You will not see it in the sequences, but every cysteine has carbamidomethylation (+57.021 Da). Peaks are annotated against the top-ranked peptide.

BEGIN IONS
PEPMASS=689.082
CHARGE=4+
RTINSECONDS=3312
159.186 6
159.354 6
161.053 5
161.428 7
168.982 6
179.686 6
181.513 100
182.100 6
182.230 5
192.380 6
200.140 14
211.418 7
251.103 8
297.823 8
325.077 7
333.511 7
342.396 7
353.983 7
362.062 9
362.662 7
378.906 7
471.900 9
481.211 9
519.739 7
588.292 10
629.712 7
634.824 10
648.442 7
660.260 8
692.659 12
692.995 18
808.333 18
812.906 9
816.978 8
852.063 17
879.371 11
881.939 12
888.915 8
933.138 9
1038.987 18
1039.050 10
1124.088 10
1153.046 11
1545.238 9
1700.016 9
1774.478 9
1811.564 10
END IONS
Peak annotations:
808.333,y7
879.371,y8
888.915,y15++
692.659,y18+++
852.063,y22+++
200.140,b2
812.906,b14++
692.995,y18+++ M+1
Best hit: AKYSIDPTTYHFVTHLAMGPESCK
Assignment confidence: strong
Also possible: none
Share of listed intensity explained: 20%
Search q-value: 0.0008

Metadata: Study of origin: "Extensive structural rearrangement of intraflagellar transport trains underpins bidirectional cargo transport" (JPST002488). Sample organism: Chlamydomonas reinhardtii. The study determines the structure of retrograde intraflagellar transport trains in Chlamydomonas cilia using cryo-electron tomography and in situ cross-linking mass spectrometry. Cilia from a temperature-sensitive dynein-2 mutant, shifted to the restrictive temperature to enrich retrograde trains, were cross-linked with DSSO during deciliation. Size-exclusion fractions of the digest were analysed by LC-MS in two independent preparations. Deciliated cilia cross-linked in situ with 1 mM DSSO, acetone precipitated, reduced, alkylated, digested with trypsin/LysC, C18 desalted, fractionated by Superdex 30 size exclusion chromatography; Orbitrap Eclipse LC-MS with FAIMS at several compensation voltages. The sample: strain: CC-4422 (dhc1b-3, mt+); genotype: dhc1b-3 temperature-sensitive dynein-2 heavy chain mutant; material: cilia; treatment: 34 °C for 10 hours, in situ DSSO cross-linking; medium: Tris-acetate-phosphate (TAP); extract: DSSO cross-linked peptides, size exclusion chromatography fraction; fraction: SEC B12. Enzyme: trypsin. The peptides were measured on Orbitrap Eclipse.